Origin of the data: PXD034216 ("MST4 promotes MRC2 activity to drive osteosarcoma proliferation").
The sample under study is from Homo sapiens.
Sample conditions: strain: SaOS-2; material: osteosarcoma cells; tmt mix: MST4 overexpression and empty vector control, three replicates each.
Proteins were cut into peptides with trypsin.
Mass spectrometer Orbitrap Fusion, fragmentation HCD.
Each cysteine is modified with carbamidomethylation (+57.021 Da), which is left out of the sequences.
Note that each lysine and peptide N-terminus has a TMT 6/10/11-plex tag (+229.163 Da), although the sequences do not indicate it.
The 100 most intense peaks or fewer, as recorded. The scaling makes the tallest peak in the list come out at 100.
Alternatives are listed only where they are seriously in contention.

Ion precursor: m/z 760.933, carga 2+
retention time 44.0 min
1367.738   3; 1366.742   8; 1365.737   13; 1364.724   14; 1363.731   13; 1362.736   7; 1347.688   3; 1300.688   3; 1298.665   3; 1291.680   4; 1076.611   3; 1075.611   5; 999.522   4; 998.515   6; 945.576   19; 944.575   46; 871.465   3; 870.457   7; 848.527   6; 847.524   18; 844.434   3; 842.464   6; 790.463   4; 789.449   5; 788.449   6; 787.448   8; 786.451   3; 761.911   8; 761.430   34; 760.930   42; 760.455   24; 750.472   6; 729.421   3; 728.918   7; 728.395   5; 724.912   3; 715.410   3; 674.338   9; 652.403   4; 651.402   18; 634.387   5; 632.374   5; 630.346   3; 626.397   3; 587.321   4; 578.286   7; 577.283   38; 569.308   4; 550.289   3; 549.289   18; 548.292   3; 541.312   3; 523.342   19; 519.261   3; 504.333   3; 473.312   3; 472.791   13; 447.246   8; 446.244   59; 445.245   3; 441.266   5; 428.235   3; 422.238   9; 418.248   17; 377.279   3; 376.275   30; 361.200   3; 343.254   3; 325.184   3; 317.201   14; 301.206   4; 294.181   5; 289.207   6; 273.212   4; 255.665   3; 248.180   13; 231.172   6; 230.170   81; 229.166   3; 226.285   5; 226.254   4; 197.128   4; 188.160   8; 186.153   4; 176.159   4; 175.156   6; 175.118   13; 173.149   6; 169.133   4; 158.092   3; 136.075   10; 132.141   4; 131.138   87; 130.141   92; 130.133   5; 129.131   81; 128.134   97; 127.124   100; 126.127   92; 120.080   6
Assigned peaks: 120.080 is imm F | 126.127 is tag reporter | 127.124 is tag reporter | 128.134 is tag reporter | 129.131 is tag reporter | 130.133 is tag reporter | 130.141 is tag reporter | 131.138 is tag reporter | 132.141 is tag reporter isotope | 169.133 is internal-PV-CO | 197.128 is internal-PV | 230.170 is cleaved tag | 231.172 is cleaved tag isotope | 289.207 is a1 | 294.181 is internal-PPV | 317.201 is b1 | 325.184 is internal-PVQ | 376.275 is y1 | 377.279 is y1 isotope | 418.248 is a2 | 422.238 is internal-PPVQ | 428.235 is b2-H2O | 446.244 is b2 | 447.246 is b2 isotope | 472.791 is y6^2 | 523.342 is y2 | 549.289 is a3 | 550.289 is a3 isotope | 569.308 is internal-PPVQF | 577.283 is b3 | 578.286 is b3 isotope | 651.402 is y3 | 652.403 is y3 isotope | 674.338 is b4 | 750.472 is y4 | 760.930 is precursor^2 | 761.430 is precursor^2 isotope | 842.464 is a6 | 847.524 is y5 | 848.527 is y5 isotope | 870.457 is b6 | 871.465 is b6 isotope | 944.575 is y6 | 945.576 is y6 isotope | 998.515 is b7 | 999.522 is b7 isotope | 1075.611 is y7 | 1076.611 is y7 isotope
Candidate: SEMPPVQFK
Estimated probability: 99%
Other candidates: n/a
Mods: only the fixed ones
Molecular formula: C64[13C]8H115N13[15N]2O18S
Calculated monoisotopic mass: 1519.8474 Da
Explained intensity: 80%
Bonds covered: 8 of 8
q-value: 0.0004
Protein: Rap1 GTPase-GDP dissociation stimulator 1 (RAP1GDS1, P52306)
Measured neutral mass: 1519.851 Da
Order taken from the database: none